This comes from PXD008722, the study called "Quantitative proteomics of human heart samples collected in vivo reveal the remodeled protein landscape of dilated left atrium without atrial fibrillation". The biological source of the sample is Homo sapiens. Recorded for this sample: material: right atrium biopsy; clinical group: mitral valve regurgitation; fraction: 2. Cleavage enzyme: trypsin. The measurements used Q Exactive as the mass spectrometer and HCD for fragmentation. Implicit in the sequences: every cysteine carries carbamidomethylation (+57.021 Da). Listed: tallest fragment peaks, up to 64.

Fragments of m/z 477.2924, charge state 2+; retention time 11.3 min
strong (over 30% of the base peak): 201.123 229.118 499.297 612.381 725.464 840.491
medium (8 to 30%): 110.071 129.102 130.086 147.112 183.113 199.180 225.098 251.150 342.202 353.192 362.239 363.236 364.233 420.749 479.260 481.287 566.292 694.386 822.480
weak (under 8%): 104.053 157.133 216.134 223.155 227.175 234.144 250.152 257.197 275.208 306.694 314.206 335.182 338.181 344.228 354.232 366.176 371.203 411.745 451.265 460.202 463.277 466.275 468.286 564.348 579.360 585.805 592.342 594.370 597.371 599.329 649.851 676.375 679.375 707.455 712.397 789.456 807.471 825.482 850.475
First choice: IDIIHSKK
Chance of being right: 0.99
PTMs: none
Molecular formula: C43H76N12O12
Calculated monoisotopic mass: 952.5706 Da
Precursor error: -0.3 ppm
Backbone bonds with an ion: 7 of 7
From protein: Dystrophin (DMD, P11532)
Organism: Homo sapiens
Observed mass: 952.570 Da
Order not shown by the fragments: none
Peak assignments: 110.071 -> imm. H, 129.102 -> y1-H2O, 130.086 -> y1-NH3, 147.112 -> y1, 199.180 -> int(II-CO), 201.123 -> a2, 216.134 -> int(SK), 223.155 -> int(IH-CO), 225.098 -> int(HS), 227.175 -> int(II), 229.118 -> b2, 250.152 -> y4^2+, 251.150 -> int(IH), 257.197 -> y2-H2O, 275.208 -> y2, 306.694 -> y5^2+, 314.206 -> a3, 335.182 -> int(HSK-H2O), 338.181 -> int(IHS), 342.202 -> b3, 344.228 -> y3-H2O, 353.192 -> int(HSK), 354.232 -> y6-H2O^2+, 362.239 -> y3, 363.236 -> y6^2+, 364.233 -> int(IIH), 411.745 -> y7-H2O^2+, 420.749 -> y7^2+, 451.265 -> int(IIHS), 466.275 -> int(IHSK), 468.286 -> p-H2O^2+, 479.260 -> int(DIIH), 481.287 -> y4-H2O, 499.297 -> y4, 564.348 -> a5, 592.342 -> b5, 594.370 -> y5-H2O, 612.381 -> y5, 679.375 -> b6, 707.455 -> y6-H2O, 725.464 -> y6, 789.456 -> b7-H2O, 807.471 -> b7, 822.480 -> y7-H2O, 840.491 -> y7